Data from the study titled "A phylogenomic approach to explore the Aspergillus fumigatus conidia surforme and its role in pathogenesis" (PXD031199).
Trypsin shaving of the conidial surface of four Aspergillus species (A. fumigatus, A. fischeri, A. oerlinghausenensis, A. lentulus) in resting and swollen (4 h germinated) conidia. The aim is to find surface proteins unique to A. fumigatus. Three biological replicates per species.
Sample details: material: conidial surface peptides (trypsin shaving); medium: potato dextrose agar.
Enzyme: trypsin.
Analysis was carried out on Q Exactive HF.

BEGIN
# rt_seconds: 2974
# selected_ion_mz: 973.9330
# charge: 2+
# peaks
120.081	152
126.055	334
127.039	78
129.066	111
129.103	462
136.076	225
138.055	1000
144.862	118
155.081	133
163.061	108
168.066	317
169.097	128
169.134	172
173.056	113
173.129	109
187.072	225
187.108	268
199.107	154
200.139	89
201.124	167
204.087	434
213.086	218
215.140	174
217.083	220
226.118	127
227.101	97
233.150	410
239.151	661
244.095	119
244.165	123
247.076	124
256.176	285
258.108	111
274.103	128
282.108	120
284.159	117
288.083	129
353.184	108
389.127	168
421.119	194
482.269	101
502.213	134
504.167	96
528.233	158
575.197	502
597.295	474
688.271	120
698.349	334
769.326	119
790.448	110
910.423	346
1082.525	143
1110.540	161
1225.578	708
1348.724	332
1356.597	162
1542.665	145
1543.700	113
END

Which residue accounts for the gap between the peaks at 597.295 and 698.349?
gap=101.054; residue=threonine (T); residue mass=101.048

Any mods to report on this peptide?
None to report.

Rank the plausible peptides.
VRPEDTPDSLDMADGDTL 99%

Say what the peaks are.
- 233.150: y2
- 256.176: b2
- 482.269: b4
- 597.295: b5
- 698.349: b6
- 910.423: b8
- 1110.540: b10
- 1225.578: b11
- 1356.597: b12
- 1542.665: b14
- 215.140: y2-H2O
- 502.213: y5-H2O
- 239.151: b2-NH3
- 274.103: internal GDT
- 288.083: internal DGD
- 389.127: internal DGDT

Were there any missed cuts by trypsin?
It has none.

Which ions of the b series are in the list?
b2, b4, b5, b6, b8, b10, b11, b12 and b14.

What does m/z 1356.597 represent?
The ion b12 gives the peak at m/z 1356.597; it corresponds to the first 12 residues (VRPEDTPDSLDM), charge 1+.